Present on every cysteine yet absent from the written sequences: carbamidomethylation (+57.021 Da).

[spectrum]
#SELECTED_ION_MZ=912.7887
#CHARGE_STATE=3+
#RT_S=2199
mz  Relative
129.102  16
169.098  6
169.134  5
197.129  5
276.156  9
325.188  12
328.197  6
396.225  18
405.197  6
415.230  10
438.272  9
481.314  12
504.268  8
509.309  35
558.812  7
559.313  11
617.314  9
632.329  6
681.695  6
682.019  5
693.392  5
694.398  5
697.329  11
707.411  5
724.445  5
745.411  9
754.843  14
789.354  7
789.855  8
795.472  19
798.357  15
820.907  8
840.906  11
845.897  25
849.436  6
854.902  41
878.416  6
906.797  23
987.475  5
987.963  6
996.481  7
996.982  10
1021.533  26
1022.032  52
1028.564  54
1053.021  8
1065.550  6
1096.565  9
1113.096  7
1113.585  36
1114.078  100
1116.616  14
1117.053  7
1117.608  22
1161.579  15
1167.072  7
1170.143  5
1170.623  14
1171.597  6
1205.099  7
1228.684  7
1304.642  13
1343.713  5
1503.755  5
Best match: KGAASPVLQEDHCDSLPSVLQVEEK
Probability: 99%
Calculated mass: 2735.3436 Da; Precursor error: +0.2 ppm; Bonds covered: 16 of 24; Measured neutral mass: 2735.344 Da; Residues whose order the peaks leave open: G2-A4, P6-L8, Q9-E10, P17-V19, E24-K25
Marked peaks:
129.102	y(1)-18
169.098	b(2)-17
169.134	int. PV-28
197.129	int. PV
276.156	y(2)
328.197	b(4)
405.197	y(3)
415.230	b(5)
438.272	int. PVLQ
504.268	y(4)
617.314	b(12)^2+
632.329	y(5)
697.329	b(13)^2+
707.411	b(8)-17
724.445	b(8)
745.411	y(6)
754.843	b(14)^2+
789.354	b(15)-18^2+
789.855	b(15)-17^2+
798.357	b(15)^2+
820.907	y(14)^2+
845.897	b(16)-18^2+
854.902	b(16)^2+
878.416	y(15)^2+
906.797	precursor-18^3+
987.475	b(19)-18^2+
987.963	b(19)-17^2+
996.481	b(19)^2+
996.982	b(19)^2+ isotope
1028.564	y(9)
1053.021	b(20)^2+
1096.565	b(11)
1117.053	b(21)^2+
1161.579	y(20)^2+
1205.099	y(21)^2+
1228.684	y(11)
1304.642	y(24)^2+
1343.713	y(12)
1503.755	y(13)

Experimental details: Fragment ions were generated by HCD. Origin: chemical peptide synthesis.